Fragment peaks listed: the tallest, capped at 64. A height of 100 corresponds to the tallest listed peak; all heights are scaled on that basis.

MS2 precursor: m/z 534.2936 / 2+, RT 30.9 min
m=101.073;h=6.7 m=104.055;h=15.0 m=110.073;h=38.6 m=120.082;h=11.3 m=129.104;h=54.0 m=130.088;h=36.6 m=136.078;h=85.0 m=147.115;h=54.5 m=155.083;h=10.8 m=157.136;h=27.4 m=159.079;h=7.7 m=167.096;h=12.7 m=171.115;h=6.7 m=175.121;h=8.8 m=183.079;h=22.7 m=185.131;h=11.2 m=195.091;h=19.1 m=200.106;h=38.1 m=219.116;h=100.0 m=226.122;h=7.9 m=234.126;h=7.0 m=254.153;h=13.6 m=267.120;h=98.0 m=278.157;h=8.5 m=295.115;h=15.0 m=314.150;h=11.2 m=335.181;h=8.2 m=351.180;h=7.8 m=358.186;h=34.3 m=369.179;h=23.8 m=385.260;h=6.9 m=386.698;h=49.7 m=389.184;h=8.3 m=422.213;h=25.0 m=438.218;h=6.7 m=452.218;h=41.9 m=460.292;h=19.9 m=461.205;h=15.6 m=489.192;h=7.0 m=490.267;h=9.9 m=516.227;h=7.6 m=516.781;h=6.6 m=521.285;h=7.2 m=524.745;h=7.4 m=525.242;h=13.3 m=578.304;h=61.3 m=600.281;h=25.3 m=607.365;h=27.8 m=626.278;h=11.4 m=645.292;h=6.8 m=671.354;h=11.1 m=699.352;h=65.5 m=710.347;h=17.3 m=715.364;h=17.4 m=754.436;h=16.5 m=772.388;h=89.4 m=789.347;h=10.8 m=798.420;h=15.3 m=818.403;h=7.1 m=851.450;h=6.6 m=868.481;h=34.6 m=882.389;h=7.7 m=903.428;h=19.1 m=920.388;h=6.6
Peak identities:
101.073  immonium Q
120.082  immonium F
129.104  y1-H2O
130.088  y1-NH3
147.115  y1
183.079  b2-NH3
200.106  b2
314.150  b3
385.260  y3-H2O
460.292  y4
607.365  y5
754.436  y6
851.450  y7-NH3
868.481  y7
Likeliest peptide: AQNFFGK[+57.0215]AK (confidence 70%)
Observed mass: 1066.573 Da

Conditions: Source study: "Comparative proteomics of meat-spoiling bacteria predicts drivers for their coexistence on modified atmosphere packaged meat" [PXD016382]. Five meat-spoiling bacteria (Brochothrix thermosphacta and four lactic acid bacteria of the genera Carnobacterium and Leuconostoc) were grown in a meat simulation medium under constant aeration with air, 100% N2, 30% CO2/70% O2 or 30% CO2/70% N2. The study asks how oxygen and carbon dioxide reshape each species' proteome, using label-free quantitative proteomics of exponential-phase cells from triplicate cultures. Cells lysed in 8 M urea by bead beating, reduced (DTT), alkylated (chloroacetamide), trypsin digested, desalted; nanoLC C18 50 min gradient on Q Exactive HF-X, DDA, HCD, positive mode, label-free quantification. Experimental condition: material: bacterial cells; medium: meat simulation medium; time: exponential growth phase. The digesting enzyme was trypsin. How were the spectra acquired? On Q Exactive HF-X, using HCD.